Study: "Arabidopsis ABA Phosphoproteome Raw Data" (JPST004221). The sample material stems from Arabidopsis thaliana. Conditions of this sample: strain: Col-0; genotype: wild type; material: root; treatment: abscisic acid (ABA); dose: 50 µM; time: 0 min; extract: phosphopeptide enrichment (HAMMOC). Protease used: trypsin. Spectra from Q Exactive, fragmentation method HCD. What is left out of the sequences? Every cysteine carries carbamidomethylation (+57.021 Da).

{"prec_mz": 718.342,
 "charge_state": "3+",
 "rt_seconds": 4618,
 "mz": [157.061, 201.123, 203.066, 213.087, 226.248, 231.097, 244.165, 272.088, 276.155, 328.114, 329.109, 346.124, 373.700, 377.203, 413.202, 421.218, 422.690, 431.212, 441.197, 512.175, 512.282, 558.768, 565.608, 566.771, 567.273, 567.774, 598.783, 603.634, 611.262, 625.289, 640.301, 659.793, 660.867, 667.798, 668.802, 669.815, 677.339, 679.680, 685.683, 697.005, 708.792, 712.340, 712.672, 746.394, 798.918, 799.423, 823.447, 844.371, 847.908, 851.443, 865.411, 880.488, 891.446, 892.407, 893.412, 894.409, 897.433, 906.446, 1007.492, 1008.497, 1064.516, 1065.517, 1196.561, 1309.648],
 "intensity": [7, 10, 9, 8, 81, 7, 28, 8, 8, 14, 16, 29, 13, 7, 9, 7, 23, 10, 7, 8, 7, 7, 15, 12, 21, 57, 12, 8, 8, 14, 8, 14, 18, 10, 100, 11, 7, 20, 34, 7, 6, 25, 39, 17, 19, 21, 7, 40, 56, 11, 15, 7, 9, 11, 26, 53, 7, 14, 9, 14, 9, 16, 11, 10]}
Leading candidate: ETDIPSHVLM[Oxidation]GIPHGAAS[Phospho]PK, probability 90%
Theoretical neutral mass: 2152.0024 Da | Bond coverage: 6 of 19 | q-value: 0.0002 | Residues whose order the peaks leave open: E1-T2, P5-G11, P13-S18, P19-K20
Matched peaks: 244.165: y2; 844.371: y8; 422.690: y8++; 847.908: y16++; 231.097: b2; 346.124: b3; 1196.561: b11; 598.783: b11++; 1309.648: b12; 512.282: y6-H3PO4; 746.394: y8-H3PO4; 373.700: y8-H3PO4++; 798.918: y16-H3PO4++; 213.087: b2-H2O; 328.114: b3-H2O; 441.197: b4-H2O; 625.289: b6-H2O; 431.212: b8-H2O++; 906.446: b18-H3PO4++; 685.683: prec-H3PO4+++; 697.005: prec-CH4SO+++; 712.340: prec-H2O+++; 712.672: prec-NH3+++; 413.202: int DIPS; 421.218: int PSHV; 799.423: y16-H3PO4++ M+1